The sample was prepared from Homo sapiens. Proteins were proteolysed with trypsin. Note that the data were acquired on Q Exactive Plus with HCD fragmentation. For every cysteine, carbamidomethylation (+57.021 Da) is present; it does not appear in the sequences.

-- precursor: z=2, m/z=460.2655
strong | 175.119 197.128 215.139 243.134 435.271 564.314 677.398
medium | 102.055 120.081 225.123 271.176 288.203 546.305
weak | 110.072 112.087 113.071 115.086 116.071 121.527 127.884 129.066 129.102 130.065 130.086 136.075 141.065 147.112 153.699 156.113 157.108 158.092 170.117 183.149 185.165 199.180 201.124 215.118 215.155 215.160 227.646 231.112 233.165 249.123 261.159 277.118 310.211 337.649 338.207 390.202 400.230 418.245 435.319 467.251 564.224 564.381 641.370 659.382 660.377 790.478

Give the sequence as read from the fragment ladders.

The precursor ion (m/z 460.2655, charge 2+) has a neutral mass of 918.516 Da.

Beginning at water plus a proton (19.018), read the y ions from the C-terminus:
y1 175.119: +156.101 = R
y2 288.203: +113.084 = L/I
y3 435.271: +147.068 = F
y4 564.314: +129.043 = E
y5 677.398: +113.084 = L/I
y6 790.478: +113.080 = L/I
Remainder from the last y ion to MH+: 129.05 = E

This spectrum was matched to ELLEFLR, which has a computed mass of 918.517 Da. The mass differences alone cannot distinguish L from I.

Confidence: 0.99
Annotation:
y1: 175.119
y2: 288.203
y3: 435.271
y4: 564.314
y5: 677.398
y6: 790.478
b2: 243.134
y1-H2O: 157.108
y1-NH3: 158.092
y2-NH3: 271.176
y3-NH3: 418.245
y4-H2O: 546.305
y5-H2O: 659.382
y5-NH3: 660.377
b2-H2O: 225.123
b3-H2O: 338.207
b4-H2O: 467.251
a1: 102.055
a2: 215.139
int FL-CO: 233.165
int EF-CO: 249.123
int FL: 261.159
int EF: 277.118
int LEF: 390.202
immonium R-NH3: 112.087
immonium F: 120.081